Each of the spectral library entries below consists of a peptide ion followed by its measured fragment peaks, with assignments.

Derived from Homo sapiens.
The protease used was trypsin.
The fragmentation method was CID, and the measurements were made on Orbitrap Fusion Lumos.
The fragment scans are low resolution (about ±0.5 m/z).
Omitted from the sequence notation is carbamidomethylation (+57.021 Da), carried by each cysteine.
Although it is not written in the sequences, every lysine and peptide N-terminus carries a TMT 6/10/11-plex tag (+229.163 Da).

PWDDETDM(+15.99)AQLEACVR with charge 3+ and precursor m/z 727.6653
274.23 5 y2+
376.27 14
434.23 20 y3+
473.43 8
505.24 37 y4+
523.45 12
524.32 8
547.24 6 y9++
572.44 7
577.44 11
578.37 5
588.36 6
597.63 5
604.70 5
605.48 12
609.04 12
610.08 5
613.95 7
618.33 47 b8++
619.36 9
620.75 7
621.66 11
626.61 11
632.61 6
634.35 53 y5+
635.36 6 y5+ isotope
639.85 5
644.81 6 b9-H2O++
652.41 12
653.70 36 b9++
658.39 5
662.39 7
664.97 9
670.90 8
674.38 8
675.69 8
681.71 8
684.62 12
686.75 7
689.56 9
691.64 7
692.43 6
694.32 6
695.33 18
696.00 21
697.08 6
697.92 6
700.49 13
701.67 5
702.36 7
703.92 12
705.26 7
706.56 100
707.57 8
708.88 13 b10-H2O++
709.99 22
711.18 7
712.23 17
712.94 6
715.92 30
717.06 8
717.90 10 b10++
718.95 43
747.45 46 y6+
748.41 6 y6+ isotope
753.44 14
765.37 9 b11-H2O++
773.79 5
774.41 78 b11++
775.21 6
803.73 9
816.03 6
830.04 7
839.02 29 b12++
844.82 6
852.55 8
854.29 6
865.57 8 b13-H2O++
872.45 15 b5+
874.52 20 b13++
875.44 16 y7+
877.60 6
878.51 7
931.54 5
932.33 6
946.50 8 y8+
954.30 9 b14++
958.59 15
967.95 5
973.55 11 b6+
1004.07 9 b15++
1012.34 11
1079.51 5
1088.51 14 b7+
1235.54 7 b8+
1296.82 5
1297.71 6
1299.69 7
1306.56 7 b9+
1434.63 9 b10+
Estimated confidence: 0.99